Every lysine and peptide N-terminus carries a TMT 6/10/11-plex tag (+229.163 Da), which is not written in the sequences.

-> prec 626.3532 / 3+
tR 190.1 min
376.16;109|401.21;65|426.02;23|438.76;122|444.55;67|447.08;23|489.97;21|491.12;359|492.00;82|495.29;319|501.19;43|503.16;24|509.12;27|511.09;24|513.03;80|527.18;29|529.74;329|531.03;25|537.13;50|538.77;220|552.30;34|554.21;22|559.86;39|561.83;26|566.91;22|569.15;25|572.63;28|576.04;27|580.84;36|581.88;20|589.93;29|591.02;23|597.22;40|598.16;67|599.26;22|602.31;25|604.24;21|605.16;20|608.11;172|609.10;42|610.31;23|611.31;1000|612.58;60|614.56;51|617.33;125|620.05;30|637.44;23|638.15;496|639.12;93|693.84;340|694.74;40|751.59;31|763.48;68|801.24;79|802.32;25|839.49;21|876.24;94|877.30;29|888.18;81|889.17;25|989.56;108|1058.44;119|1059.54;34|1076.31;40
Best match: LYQEIISYFDK (99%)
Formula: C84[13C]8H139N15[15N]2O24 | Theoretical neutral mass: 1876.0388 Da | Bonds covered: 6 of 10 | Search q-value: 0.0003 | Organism: Homo sapiens
Annotation:
376.16;109 <y1>|401.21;65 <?>|426.02;23 <?>|438.76;122 <b5(2+)>|444.55;67 <y5(2+)>|447.08;23 <?>|489.97;21 <?>|491.12;359 <y2>|492.00;82 <y2 isotope>|495.29;319 <b6(2+)>|501.19;43 <y6(2+)>|503.16;24 <?>|509.12;27 <?>|511.09;24 <?>|513.03;80 <?>|527.18;29 <?>|529.74;329 <b7-H2O(2+)>|531.03;25 <?>|537.13;50 <?>|538.77;220 <b7(2+)>|552.30;34 <?>|554.21;22 <?>|559.86;39 <?>|561.83;26 <?>|566.91;22 <?>|569.15;25 <?>|572.63;28 <?>|576.04;27 <?>|580.84;36 <?>|581.88;20 <?>|589.93;29 <?>|591.02;23 <?>|597.22;40 <?>|598.16;67 <?>|599.26;22 <?>|602.31;25 <?>|604.24;21 <?>|605.16;20 <?>|608.11;172 <?>|609.10;42 <?>|610.31;23 <?>|611.31;1000 <b8-H2O(2+)>|612.58;60 <?>|614.56;51 <?>|617.33;125 <?>|620.05;30 <?>|637.44;23 <?>|638.15;496 <y3>|639.12;93 <y3 isotope>|693.84;340 <b9(2+)>|694.74;40 <?>|751.59;31 <?>|763.48;68 <?>|801.24;79 <y4>|802.32;25 <y4 isotope>|839.49;21 <?>|876.24;94 <b5>|877.30;29 <b5 isotope>|888.18;81 <y5>|889.17;25 <y5 isotope>|989.56;108 <b6>|1058.44;119 <b7-H2O>|1059.54;34 <b7-H2O isotope>|1076.31;40 <b7>

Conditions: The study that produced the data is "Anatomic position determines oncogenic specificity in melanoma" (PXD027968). Sample organism: Homo sapiens. Digestion enzyme: trypsin. The peptide ions were fragmented by CID; the mass spectrometer was Orbitrap Fusion Lumos. Fragments were measured at unit resolution, so match them within 0.5 m/z.